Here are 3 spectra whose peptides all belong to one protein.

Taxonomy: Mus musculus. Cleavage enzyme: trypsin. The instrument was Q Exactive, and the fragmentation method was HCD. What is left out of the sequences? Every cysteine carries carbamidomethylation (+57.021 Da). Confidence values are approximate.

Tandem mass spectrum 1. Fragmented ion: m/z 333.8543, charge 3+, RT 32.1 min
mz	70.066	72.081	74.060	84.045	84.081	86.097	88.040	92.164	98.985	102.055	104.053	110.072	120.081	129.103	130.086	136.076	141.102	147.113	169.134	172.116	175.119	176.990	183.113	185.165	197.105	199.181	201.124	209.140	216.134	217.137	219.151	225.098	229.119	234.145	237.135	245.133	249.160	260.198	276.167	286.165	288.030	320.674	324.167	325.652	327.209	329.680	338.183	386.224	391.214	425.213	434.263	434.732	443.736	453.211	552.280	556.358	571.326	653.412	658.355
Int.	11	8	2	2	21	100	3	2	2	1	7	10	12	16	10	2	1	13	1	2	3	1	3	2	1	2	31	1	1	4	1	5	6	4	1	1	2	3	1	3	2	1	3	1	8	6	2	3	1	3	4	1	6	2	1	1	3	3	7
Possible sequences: {"IDLSHVTSK": "99%"}
Fragment assignments: {"imm. L/I": 86.10, "a2": 201.12, "imm. K-NH3": 84.08, "y1-H2O": 129.10, "y1": 147.11, "y1-NH3": 130.09, "imm. H": 110.07, "imm. V": 72.08, "y6": 658.36, "y8^2": 443.74, "y6^2": 329.68, "b2": 229.12, "internal-SH": 225.10, "y2": 234.15, "y4": 434.26, "y5^2": 286.17, "internal-SHV": 324.17, "y7^2": 386.22, "internal-SHVT": 425.21, "y5": 571.33, "imm. D": 88.04, "internal-DLSH": 453.21, "internal-LSH": 338.18, "y1^2": 74.06, "y2-H2O": 216.13, "internal-HV-CO": 209.14, "y8-H2O^2": 434.73, "y6-H2O^2": 320.67, "internal-HV": 237.14, "internal-SH-CO": 197.11}

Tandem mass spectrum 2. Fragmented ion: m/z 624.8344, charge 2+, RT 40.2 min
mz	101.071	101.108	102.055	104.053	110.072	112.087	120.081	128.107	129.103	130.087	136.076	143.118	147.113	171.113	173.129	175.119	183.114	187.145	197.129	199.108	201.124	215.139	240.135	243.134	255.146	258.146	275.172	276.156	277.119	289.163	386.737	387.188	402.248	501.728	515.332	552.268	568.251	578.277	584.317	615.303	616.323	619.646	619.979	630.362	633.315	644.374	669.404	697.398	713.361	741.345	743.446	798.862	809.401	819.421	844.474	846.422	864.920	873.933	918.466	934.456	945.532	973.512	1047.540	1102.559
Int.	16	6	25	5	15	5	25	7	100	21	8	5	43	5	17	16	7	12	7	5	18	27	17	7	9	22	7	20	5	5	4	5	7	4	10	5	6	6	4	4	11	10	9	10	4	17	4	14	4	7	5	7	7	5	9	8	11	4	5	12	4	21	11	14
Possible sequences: {"REIQGLFEEK": "99%"}
Fragment assignments: {"y1-H2O": 129.10, "y1": 147.11, "imm. F": 120.08, "imm. E": 102.06, "y2-H2O": 258.15, "y1-NH3": 130.09, "b8": 973.51, "y2": 276.16, "imm. Q": 101.07, "b9": 1102.56, "b6": 697.40, "p-NH3^2": 616.32, "b7": 844.47, "imm. K": 101.11, "imm. R-NH3": 112.09, "y4": 552.27, "y3-H2O": 387.19, "a6": 669.40, "b5": 584.32}

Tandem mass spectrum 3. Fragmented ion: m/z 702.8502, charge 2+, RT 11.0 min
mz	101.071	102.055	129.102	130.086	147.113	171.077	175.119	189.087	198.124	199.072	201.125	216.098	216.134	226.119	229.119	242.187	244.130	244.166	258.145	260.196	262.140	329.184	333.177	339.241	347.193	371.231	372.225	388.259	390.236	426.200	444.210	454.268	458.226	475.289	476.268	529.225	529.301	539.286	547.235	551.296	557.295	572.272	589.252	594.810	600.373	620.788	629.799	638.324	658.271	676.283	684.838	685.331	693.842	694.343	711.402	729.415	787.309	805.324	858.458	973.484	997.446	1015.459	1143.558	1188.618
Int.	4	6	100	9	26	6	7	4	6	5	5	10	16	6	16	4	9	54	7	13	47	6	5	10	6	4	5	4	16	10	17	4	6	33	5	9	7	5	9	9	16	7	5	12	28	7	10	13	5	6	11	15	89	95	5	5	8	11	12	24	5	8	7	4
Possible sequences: {"ESSKDEEPLKDK": "99%"}
Fragment assignments: {"y1-H2O": 129.10, "p-H2O^2 isotope": 694.34, "p-H2O^2": 693.84, "y2": 262.14, "y5": 600.37, "y1": 147.11, "y8": 973.48, "y3": 390.24, "internal-SK": 216.13, "y11^2": 638.32, "y10^2": 594.81, "y7": 858.46, "b7": 805.32, "b11^2": 629.80, "internal-PLK": 339.24, "b5": 547.24, "b5-H2O": 529.23, "y9^2": 551.30, "y2-H2O": 244.13, "y1-NH3": 130.09, "b7-H2O": 787.31, "b9": 1015.46, "b11-H2O^2": 620.79, "b10": 1143.56, "internal-SK-H2O": 198.12, "b6": 676.28, "a1": 102.06, "y6": 729.42, "b9-H2O": 997.45, "b2-H2O": 199.07, "y6-H2O": 711.40, "y3-H2O": 372.23, "b6-H2O": 658.27, "y10": 1188.62, "internal-LK": 242.19, "internal-PLKD": 454.27, "a2": 189.09}

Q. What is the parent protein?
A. Microtubule-associated protein 2 (Map2, P20357).